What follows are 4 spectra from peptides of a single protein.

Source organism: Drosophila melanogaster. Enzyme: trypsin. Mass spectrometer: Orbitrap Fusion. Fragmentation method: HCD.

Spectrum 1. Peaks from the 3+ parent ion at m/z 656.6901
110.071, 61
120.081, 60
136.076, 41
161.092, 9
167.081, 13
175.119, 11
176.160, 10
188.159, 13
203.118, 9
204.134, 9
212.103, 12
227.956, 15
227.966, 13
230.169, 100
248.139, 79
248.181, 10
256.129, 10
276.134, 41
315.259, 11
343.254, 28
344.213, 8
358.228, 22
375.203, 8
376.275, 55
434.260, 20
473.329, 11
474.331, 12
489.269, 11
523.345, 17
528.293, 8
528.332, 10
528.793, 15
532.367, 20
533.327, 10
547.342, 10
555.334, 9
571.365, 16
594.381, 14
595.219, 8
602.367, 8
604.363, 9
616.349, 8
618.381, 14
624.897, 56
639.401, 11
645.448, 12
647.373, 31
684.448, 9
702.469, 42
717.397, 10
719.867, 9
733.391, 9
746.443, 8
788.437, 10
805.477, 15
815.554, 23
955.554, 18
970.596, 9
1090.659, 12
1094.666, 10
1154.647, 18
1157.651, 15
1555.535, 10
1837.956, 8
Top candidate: [TMT6plex]-GFVNVTSNDPNAFK[TMT6plex], very strong, 99%
Fragment ions: 376.275 [y1]; 523.345 [y2]; 594.381 [y3]; 805.477 [y5]; 434.260 [b2]; 533.327 [b3]; 647.373 [b4]; 746.443 [b5]; 120.081 [Imm-F]; 230.169 [intact tag]

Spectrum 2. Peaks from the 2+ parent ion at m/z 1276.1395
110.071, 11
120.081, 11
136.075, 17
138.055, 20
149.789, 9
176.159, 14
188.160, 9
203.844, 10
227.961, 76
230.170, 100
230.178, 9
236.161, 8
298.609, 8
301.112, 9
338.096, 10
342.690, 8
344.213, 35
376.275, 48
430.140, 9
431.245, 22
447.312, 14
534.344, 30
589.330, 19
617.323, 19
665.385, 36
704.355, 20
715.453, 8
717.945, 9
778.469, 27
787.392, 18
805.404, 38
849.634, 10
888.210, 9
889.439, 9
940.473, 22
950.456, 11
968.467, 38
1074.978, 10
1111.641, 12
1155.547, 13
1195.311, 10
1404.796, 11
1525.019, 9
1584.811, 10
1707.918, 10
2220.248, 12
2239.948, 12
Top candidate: [TMT6plex]-NSWSTYWGNDGYILMSAK[TMT6plex], very strong, 99%
Fragment ions: 376.275 [y1]; 447.312 [y2]; 534.344 [y3]; 665.385 [y4]; 778.469 [y5]; 1111.641 [y8]; 344.213 [b1]; 431.245 [b2]; 617.323 [b3]; 704.355 [b4]; 805.404 [b5]; 968.467 [b6]; 787.392 [b5-H2O]; 950.456 [b6-H2O]; 589.330 [a3]; 940.473 [a6]; 136.075 [Imm-Y]; 230.170 [intact tag]

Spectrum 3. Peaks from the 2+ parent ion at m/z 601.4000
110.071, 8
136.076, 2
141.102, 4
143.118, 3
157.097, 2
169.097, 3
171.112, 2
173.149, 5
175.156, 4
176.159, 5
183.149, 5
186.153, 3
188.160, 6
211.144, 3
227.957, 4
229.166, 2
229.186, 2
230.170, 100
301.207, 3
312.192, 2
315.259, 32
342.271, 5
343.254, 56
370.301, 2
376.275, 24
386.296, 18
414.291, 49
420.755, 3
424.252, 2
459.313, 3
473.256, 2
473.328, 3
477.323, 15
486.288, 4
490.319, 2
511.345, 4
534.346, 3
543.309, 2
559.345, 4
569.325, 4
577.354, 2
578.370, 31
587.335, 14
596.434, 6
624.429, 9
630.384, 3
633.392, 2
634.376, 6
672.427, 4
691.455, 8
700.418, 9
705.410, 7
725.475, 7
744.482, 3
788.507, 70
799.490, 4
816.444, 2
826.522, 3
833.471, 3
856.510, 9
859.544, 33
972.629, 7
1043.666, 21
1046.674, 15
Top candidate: [TMT6plex]-LAPITTK[TMT6plex], very strong, 99%
Fragment ions: 376.275 [y1]; 477.323 [y2]; 578.370 [y3]; 691.455 [y4]; 788.507 [y5]; 859.544 [y6]; 343.254 [b1]; 414.291 [b2]; 511.345 [b3]; 624.429 [b4]; 725.475 [b5]; 826.522 [b6]; 459.313 [y2-H2O]; 315.259 [a1]; 386.296 [a2]; 596.434 [a4]; 141.102 [internal AP-CO]; 169.097 [internal AP]; 183.149 [internal PI-CO]; 211.144 [internal PI]; 312.192 [internal PIT]; 230.170 [intact tag]

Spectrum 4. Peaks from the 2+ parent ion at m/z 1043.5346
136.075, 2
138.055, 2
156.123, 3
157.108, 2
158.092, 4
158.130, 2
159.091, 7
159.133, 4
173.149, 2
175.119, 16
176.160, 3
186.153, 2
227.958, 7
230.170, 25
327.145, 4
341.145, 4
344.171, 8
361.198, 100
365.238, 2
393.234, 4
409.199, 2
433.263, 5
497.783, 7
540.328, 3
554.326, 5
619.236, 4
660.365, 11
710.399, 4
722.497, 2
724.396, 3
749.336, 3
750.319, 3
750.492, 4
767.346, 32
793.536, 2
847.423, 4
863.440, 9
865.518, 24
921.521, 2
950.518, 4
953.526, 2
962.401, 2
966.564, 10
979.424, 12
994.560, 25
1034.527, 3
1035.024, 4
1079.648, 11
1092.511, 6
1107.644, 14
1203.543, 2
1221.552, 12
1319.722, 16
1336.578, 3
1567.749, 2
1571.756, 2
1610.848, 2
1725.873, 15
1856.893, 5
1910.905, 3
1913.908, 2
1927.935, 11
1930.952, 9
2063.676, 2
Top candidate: [TMT6plex]-YK[TMT6plex]DEIPDQYDWR, very strong, 99%
Fragment ions: 175.119 [y1]; 361.198 [y2]; 767.346 [y5]; 979.424 [y7]; 1092.511 [y8]; 1221.552 [y9]; 1336.578 [y10]; 847.423 [y11++]; 393.234 [b1]; 750.492 [b2]; 865.518 [b3]; 994.560 [b4]; 1107.644 [b5]; 1319.722 [b7]; 660.365 [b7++]; 724.396 [b8++]; 1610.848 [b9]; 1725.873 [b10]; 863.440 [b10++]; 157.108 [y1-H2O]; 158.092 [y1-NH3]; 344.171 [y2-NH3]; 749.336 [y5-H2O]; 750.319 [y5-NH3]; 962.401 [y7-NH3]; 1203.543 [y9-H2O]; 365.238 [a1]; 722.497 [a2]; 966.564 [a4]; 1079.648 [a5]; 1034.527 [p-H2O++]; 1035.024 [p-NH3++]; 341.145 [internal PDQ]; 619.236 [internal PDQYD]; 136.075 [Imm-Y]; 159.091 [Imm-W]; 230.170 [intact tag]

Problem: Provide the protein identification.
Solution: 26-29kD-proteinase (CtsK1, Q9V3U6).

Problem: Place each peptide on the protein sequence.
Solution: LAPITTK (83-89), YKDEIPDQYDWR (326-337), GFVNVTSNDPNAFK (442-455), NSWSTYWGNDGYILMSAK (517-534).

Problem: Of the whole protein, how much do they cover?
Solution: 51 of the 549 residues, or 9%.